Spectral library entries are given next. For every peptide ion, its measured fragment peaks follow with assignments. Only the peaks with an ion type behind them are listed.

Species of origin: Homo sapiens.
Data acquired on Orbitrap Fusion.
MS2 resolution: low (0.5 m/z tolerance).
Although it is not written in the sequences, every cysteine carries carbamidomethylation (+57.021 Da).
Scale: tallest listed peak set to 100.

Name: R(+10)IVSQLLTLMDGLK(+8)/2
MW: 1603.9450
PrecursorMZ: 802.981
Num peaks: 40
137.09 76 y1-H2O
155.09 78 y1
268.17 23 y2
325.23 98 y3
379.29 7 b3
410.71 9 b7++
440.27 30 y4
461.38 37 b8++
571.30 29 y5
594.35 16 b5
679.40 9 a6
684.39 14 y6
707.45 29 b6
708.38 13 b6 isotope
785.42 18 y7
786.44 7 y7 isotope
792.53 14 a7
794.12 80 precursor-H2O++
820.50 40 b7
821.50 15 b7 isotope
898.50 8 y8
903.55 30 b8-H2O
921.54 44 b8
922.49 21 b8 isotope
1034.64 42 b9
1035.61 25 b9 isotope
1137.64 19 a10
1165.66 22 b10
1166.60 13 b10 isotope
1208.68 9 y11-H2O
1226.64 7 y11
1262.65 12 b11-H2O
1263.59 13 b11-NH3
1280.68 100 b11
1281.65 71 b11 isotope
1319.63 6 b12-H2O
1337.66 58 b12
1338.64 51 b12 isotope
1450.73 33 b13
1451.76 31 b13 isotope
ID confidence: 0.99

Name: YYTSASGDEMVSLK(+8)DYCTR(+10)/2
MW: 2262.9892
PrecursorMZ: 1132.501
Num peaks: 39
185.11 14 y1
299.12 53 a2
327.10 33 b2
410.12 9 b3-H2O
428.19 19 b3
446.20 18 y3
497.27 15 b4-H2O
568.17 9 b5-H2O
609.24 70 y4
610.24 16 y4 isotope
724.26 39 y5
725.25 14 y5 isotope
796.45 11 y13++
840.15 26 y14++
860.39 39 y6
861.37 15 y6 isotope
960.65 12 y17-H2O++
969.66 48 y17++
973.49 23 y7
1042.49 11 y8-H2O
1060.46 100 y8
1061.44 48 y8 isotope
1123.72 21 precursor-H2O++
1159.56 51 y9
1160.52 28 y9 isotope
1290.56 37 y10
1291.59 25 y10 isotope
1419.59 25 y11
1420.59 22 y11 isotope
1534.59 12 y12
1535.60 10 y12 isotope
1591.59 33 y13
1592.59 31 y13 isotope
1678.64 40 y14
1679.65 43 y14 isotope
1749.73 14 y15
1750.70 15 y15 isotope
1836.65 10 y16
1837.71 13 y16 isotope
ID confidence: 0.99